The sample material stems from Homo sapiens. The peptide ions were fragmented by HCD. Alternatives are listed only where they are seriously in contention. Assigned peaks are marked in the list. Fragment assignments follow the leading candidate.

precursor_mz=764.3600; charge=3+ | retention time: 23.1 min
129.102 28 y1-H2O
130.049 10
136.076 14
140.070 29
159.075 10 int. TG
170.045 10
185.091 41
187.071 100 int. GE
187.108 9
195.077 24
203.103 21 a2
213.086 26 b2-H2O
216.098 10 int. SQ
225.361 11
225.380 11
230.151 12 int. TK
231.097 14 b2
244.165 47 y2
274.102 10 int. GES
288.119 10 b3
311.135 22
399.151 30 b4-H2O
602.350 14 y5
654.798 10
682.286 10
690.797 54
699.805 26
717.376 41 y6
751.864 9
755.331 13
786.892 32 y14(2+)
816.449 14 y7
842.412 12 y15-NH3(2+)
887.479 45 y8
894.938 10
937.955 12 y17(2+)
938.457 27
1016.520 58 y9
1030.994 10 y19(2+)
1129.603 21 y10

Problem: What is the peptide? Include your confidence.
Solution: ETGESSQAEENIEAVDETKPK 0.90